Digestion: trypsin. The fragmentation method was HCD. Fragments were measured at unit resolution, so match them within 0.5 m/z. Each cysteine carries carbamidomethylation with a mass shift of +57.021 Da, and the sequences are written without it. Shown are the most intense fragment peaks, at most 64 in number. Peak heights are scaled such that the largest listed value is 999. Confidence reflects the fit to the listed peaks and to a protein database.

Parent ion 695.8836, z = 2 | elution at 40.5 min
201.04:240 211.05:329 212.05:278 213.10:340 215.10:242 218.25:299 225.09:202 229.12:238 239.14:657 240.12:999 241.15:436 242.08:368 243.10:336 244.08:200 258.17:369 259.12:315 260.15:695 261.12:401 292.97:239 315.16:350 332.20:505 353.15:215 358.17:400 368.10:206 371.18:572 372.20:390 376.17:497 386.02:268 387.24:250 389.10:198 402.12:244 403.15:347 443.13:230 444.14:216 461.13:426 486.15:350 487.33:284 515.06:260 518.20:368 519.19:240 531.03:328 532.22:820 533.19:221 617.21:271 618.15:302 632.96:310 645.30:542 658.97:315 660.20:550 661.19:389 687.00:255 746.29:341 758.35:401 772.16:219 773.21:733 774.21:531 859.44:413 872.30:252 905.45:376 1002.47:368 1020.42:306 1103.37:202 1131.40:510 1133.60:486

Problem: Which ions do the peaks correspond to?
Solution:
218.25  y2+
332.20  y3+
461.13  y4+
532.22  y5+
645.30  y6+
758.35  y7+
905.45  y8+
1020.42  y9+
1133.60  y10+
258.17  b2+
371.18  b3+
486.15  b4+
746.29  b6+
859.44  b7+
201.04  y2-NH3+
443.13  y4-H2O+
240.12  b2-H2O+
353.15  b3-H2O+
687.00  precursor-H2O++
533.19  y5+ isotope

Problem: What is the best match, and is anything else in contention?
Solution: KELDFLLAENAK
P(correct): 99%

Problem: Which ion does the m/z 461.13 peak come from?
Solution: The ion at m/z 461.13 is y4+, corresponding to the last 4 residues (ENAK), charge 1+.

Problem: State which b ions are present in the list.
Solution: b2, b3, b4, b6 and b7.